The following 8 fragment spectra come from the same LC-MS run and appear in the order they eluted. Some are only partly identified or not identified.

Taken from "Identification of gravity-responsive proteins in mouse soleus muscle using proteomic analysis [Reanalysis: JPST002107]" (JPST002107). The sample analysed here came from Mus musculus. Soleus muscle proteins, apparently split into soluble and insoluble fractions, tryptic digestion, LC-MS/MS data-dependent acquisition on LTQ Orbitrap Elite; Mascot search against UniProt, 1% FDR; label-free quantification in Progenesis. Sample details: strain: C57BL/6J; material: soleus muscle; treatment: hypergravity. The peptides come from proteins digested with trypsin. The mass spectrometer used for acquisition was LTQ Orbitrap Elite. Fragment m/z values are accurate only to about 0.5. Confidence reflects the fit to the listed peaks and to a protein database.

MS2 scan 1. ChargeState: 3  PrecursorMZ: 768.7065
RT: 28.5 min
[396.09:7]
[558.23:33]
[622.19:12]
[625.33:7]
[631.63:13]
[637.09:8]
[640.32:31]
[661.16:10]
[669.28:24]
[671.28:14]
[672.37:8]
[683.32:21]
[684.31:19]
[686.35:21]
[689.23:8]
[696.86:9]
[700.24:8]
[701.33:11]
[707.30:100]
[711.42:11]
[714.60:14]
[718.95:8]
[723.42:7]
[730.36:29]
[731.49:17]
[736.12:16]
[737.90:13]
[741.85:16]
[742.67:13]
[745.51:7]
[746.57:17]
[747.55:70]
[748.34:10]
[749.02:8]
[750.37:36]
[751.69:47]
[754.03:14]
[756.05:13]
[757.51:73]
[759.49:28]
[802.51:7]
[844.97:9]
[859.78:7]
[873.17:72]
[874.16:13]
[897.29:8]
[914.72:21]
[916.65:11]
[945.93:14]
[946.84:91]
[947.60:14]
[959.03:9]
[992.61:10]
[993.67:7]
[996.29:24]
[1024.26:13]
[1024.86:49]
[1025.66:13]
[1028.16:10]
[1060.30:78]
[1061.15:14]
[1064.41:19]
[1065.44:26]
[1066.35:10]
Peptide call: GQAGVM(+15.99)GFP(+15.99)GPKGTAGEP(+15.99)GKAGER (leaning, 70%)
Matched peaks: 396.09 [b5-NH3], 707.30 [y22(3+)], 714.60 [y15(2+) or b16-H2O(2+)], 723.42 [b16(2+)], 730.36 [y7], 731.49 [y7+i], 873.17 [y18(2+) or b19(2+)], 946.84 [y19(2+)], 996.29 [y20(2+)], 1024.86 [y21(2+)], 1060.30 [y22(2+)], 1065.44 [b23(2+)]

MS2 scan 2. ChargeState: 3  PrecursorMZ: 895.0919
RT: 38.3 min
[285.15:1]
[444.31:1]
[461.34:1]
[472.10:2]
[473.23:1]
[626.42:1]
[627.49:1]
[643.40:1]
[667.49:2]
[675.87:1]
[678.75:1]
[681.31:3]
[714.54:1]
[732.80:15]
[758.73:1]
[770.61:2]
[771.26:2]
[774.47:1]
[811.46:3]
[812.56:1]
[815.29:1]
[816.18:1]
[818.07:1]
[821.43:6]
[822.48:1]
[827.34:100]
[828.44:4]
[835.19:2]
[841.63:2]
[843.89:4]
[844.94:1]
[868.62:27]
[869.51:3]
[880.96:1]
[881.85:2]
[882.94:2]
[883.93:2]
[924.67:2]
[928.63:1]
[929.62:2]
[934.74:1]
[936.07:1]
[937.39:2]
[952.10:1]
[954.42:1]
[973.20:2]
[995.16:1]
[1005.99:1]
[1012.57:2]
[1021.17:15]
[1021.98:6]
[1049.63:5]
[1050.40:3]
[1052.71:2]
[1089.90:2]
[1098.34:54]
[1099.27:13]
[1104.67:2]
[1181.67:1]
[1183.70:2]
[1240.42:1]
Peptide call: GFP(+15.99)GNPGPP(+15.99)GSP(+15.99)GAAGHQGAIGSP(+15.99)GPAGPR (doubtful, 30%)
Matched peaks: 472.10 [b5-NH3], 667.49 [y7], 681.31 [y23(3+)], 732.80 [y25(3+)], 770.61 [y26(3+)], 811.46 [y9], 812.56 [y9+i], 827.34 [y28(3+)], 843.89 [y19(2+)], 1021.17 [y23(2+)], 1049.63 [y24(2+)], 1098.34 [y25(2+)]

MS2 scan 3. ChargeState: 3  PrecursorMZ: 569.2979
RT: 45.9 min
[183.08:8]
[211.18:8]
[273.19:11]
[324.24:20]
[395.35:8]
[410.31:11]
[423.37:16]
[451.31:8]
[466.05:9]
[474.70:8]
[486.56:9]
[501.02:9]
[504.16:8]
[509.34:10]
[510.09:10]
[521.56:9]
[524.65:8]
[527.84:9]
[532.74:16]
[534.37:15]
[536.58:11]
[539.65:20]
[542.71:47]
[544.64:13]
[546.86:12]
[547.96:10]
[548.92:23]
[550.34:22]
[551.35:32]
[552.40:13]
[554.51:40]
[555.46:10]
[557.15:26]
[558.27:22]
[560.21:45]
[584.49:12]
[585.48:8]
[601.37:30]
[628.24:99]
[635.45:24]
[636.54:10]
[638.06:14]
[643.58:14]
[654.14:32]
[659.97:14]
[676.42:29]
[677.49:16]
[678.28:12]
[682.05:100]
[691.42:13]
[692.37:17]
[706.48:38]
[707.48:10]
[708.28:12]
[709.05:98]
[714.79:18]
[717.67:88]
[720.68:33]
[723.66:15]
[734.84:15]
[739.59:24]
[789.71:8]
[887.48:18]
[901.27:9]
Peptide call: SK(+57.02)QLEDELATMQKK (tentative, 50%); alternatively (+57.02)-SKQLEDELATMQKK (doubtful, 15%)
Matched peaks for the leading candidate: 273.19 [b2], 410.31 [y7(2+)], 474.70 [y8(2+)], 501.02 [b8(2+)], 532.74 [y9(2+)], 534.37 [y4], 536.58 [b9(2+)], 635.45 [y5], 636.54 [y5+i], 643.58 [b5 or b11-H2O(2+)], 706.48 [y6], 707.48 [y6+i], 717.67 [y12(2+)], 887.48 [b7]

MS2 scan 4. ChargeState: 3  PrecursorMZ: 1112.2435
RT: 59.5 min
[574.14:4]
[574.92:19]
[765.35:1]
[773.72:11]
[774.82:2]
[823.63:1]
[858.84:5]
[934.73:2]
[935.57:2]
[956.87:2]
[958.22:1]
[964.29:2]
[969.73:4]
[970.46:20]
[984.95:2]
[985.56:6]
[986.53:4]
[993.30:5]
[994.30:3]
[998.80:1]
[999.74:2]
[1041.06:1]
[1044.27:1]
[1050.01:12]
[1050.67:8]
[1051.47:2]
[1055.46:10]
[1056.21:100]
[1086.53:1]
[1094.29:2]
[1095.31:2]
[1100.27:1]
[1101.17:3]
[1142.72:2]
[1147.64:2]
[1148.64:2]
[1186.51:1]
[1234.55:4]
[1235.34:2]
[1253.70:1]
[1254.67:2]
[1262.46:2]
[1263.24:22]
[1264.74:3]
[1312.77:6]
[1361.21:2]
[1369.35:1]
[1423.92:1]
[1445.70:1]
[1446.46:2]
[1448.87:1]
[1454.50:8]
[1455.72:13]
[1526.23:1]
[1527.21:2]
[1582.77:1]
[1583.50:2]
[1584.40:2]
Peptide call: GLP(+15.99)GSP(+15.99)GNVGPSGKEGPVGLP(+15.99)GIDGRP(+15.99)GPIGPAGPR (doubtful, 30%)
Matched peaks: 773.72 [y16(2+)], 858.84 [y18(2+)], 1055.46 [y34(3+)], 1234.55 [y26(2+)], 1454.50 [y31(2+)]

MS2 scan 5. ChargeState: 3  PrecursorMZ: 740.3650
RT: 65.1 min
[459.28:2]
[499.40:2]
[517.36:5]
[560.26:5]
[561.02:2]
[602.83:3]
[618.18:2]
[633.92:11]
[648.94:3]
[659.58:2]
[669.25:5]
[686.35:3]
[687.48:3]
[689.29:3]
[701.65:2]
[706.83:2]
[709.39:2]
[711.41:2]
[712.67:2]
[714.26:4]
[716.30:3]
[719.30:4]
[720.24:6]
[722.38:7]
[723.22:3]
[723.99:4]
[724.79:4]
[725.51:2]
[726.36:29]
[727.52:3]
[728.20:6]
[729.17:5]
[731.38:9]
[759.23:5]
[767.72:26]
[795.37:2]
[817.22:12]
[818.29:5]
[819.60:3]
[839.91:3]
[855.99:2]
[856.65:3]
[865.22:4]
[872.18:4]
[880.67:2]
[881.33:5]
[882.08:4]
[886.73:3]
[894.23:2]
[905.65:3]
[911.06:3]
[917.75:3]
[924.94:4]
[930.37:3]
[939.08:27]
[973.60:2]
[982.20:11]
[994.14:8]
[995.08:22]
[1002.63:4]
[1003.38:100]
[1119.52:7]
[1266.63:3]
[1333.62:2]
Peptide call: TLEDQVSELK(+43.01)SKEEEQQR (leaning, 70%); alternatively TLEDQVSELKSK(+43.01)EEEQQR (doubtful, 20%)
Matched peaks for the leading candidate: 459.28 [b4], 560.26 [y4], 602.83 [y9(2+)], 659.58 [y10(2+)], 686.35 [b6], 689.29 [y5], 723.99 [y11(2+)], 767.72 [y12(2+)], 817.22 [y13(2+)], 1003.38 [y16(2+)]

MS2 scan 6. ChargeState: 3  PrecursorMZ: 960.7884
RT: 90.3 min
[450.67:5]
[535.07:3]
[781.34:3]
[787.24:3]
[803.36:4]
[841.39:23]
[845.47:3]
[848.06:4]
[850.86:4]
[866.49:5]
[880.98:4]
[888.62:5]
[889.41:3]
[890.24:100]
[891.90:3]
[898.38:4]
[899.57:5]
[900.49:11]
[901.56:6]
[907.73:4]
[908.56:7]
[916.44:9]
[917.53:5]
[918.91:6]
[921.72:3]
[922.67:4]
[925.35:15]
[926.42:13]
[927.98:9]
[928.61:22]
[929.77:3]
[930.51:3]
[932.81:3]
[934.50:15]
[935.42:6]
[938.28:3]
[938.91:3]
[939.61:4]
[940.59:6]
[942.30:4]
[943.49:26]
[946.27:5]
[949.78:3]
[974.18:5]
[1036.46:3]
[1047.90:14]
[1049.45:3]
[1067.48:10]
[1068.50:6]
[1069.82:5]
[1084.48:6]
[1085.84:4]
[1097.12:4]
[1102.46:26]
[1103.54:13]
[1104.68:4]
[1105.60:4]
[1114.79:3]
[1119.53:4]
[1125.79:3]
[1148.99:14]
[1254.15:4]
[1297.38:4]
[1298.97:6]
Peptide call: SVTSPISDFPAPPPYSAVS(+79.97)PPPEAFSR (confident, 99%)
Molecular formula: C129H191N30O43P
Share of listed intensity explained: 57%
Matched peaks: 803.36 [y7], 841.39 [y15(2+)], 890.24 [y16(2+)], 900.49 [y8], 901.56 [y8+i], 916.44 [b9-H2O or y17-H2O(2+)], 925.35 [y17(2+) or y18-H3PO4(2+)], 928.61 [parent-H3PO4(3+)], 934.50 [b9], 935.42 [b9+i], 974.18 [y18(2+)], 1047.90 [y19(2+)], 1049.45 [y9-H2O], 1067.48 [y9], 1102.46 [b11], 1103.54 [b11+i], 1148.99 [y21(2+)]

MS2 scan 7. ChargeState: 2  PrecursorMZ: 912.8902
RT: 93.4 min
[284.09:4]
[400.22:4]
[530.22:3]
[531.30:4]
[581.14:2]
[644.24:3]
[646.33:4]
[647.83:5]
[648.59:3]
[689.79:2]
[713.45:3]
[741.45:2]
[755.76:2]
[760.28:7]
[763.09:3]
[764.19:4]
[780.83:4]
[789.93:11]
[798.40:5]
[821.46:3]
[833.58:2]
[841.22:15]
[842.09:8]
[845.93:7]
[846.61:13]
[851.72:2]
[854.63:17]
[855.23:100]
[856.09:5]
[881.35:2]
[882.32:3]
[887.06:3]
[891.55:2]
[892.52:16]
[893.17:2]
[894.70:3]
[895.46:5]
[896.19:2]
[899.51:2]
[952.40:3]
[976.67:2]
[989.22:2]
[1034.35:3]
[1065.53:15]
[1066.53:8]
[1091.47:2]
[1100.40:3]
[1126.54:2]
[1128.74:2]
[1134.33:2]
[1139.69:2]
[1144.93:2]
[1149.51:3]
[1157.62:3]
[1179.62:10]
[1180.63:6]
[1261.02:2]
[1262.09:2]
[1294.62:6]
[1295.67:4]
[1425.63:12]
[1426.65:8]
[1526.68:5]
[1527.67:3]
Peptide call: AISDELDHALNDMTS(+79.97)I (fairly confident, 95%)
Molecular formula: C72H118N19O32PS
Share of listed intensity explained: 56%
Matched peaks: 400.22 [y3], 531.30 [y4], 646.33 [y5], 760.28 [y6], 798.40 [b15-H3PO4(2+)], 846.61 [y8-H3PO4], 855.23 [y7-H2O], 856.09 [y7-H2O+i], 881.35 [b8], 952.40 [b9], 1065.53 [b10], 1066.53 [b10+i], 1179.62 [b11], 1180.63 [b11+i], 1294.62 [b12], 1295.67 [b12+i], 1425.63 [b13], 1426.65 [b13+i], 1526.68 [b14], 1527.67 [b14+i]

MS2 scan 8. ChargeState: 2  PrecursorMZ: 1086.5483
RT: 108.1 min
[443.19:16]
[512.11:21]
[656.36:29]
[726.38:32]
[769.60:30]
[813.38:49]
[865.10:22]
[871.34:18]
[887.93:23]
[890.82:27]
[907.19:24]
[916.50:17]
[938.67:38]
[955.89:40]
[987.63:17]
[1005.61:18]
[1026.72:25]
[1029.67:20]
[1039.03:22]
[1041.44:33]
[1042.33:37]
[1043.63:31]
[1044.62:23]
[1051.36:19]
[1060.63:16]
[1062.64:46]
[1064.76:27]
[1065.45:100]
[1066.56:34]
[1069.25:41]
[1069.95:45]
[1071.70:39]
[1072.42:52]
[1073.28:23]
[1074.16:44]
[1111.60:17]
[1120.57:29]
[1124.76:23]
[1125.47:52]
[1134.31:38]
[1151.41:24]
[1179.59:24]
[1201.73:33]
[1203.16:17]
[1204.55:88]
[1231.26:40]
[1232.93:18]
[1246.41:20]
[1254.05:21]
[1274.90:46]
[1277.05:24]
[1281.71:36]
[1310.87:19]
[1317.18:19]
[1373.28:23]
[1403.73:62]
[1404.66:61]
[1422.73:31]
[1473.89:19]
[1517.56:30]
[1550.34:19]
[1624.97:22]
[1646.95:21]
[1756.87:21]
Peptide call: not identified